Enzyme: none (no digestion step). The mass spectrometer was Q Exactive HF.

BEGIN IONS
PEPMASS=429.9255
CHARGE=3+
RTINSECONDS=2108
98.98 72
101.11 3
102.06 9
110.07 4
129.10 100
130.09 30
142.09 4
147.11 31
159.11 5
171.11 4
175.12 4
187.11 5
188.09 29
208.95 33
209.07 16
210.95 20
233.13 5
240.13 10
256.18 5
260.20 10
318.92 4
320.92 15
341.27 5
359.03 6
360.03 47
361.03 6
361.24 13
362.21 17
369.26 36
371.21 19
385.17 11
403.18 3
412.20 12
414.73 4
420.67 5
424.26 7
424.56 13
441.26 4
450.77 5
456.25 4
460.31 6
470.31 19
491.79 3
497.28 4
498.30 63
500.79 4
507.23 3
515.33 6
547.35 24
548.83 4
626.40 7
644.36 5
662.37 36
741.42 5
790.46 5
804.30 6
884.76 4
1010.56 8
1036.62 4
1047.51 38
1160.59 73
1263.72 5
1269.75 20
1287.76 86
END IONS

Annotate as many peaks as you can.
101.11 is Imm-K, 102.06 is Imm-E, 129.10 is y1-H2O, 130.09 is y1-NH3, 147.11 is y1, 256.18 is b2, 260.20 is y2, 341.27 is a3, 361.24 is y3, 362.21 is b6-H2O++, 369.26 is b3, 371.21 is b6++, 403.18 is int. DSVT, 414.73 is b7++, 460.31 is y4, 470.31 is a4, 498.30 is b4, 547.35 is y5, 626.40 is b5, 644.36 is y6-H2O, 662.37 is y6, 741.42 is b6, 790.46 is y7, 1010.56 is b9-H2O, 1287.76 is precursor

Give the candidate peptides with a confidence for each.
RVLEKDSVTLK (confidence 99%)

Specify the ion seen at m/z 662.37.
m/z 662.37 represents y6, namely the last 6 residues (DSVTLK), charge 1+.

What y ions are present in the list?
y1, y2, y3, y4, y5, y6 and y7.